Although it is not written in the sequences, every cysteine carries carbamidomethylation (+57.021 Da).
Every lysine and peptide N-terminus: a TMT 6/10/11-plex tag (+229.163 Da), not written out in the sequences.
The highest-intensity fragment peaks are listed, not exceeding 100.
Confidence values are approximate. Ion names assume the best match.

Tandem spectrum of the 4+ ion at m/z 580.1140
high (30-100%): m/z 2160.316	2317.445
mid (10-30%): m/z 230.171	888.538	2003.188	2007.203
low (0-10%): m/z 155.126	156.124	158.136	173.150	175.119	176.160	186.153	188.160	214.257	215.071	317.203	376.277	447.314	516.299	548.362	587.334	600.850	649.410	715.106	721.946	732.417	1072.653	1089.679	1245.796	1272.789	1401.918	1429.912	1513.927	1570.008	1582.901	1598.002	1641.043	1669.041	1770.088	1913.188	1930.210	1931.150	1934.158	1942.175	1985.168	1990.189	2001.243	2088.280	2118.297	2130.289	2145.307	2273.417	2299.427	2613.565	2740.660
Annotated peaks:
376.277	y1
447.314	y2
548.362	y3
649.410	y4
888.538	y7
1245.796	y8
1930.210	y13
2001.243	y14
317.203	b1
516.299	b4
587.334	b5
1072.653	b7
1429.912	b8
1598.002	b10
1669.041	b11
1770.088	b12
1942.175	b14
1913.188	y13-NH3
1401.918	a8
1570.008	a10
1641.043	a11
2317.445	precursor
230.171	intact tag
Peptide call: SAGAAQKKPAATTAK
Reliability: very high
Formula: C91[13C]16H185N23[15N]4O28; Theoretical neutral mass: 2316.4301 Da; Mass error: -1.4 ppm; Explained intensity: 50%; Bonds covered: 11 of 14; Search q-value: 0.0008; From protein: ATPase family AAA domain-containing protein 2 (ATAD2, Q6PL18); Species: Homo sapiens

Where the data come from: The biological material was derived from Homo sapiens. Enzyme used for proteolysis: trypsin. Analysis was carried out on Q Exactive HF-X. The peak lists were processed by MaxQuant, which moves fragments of known charge to their 1+ m/z.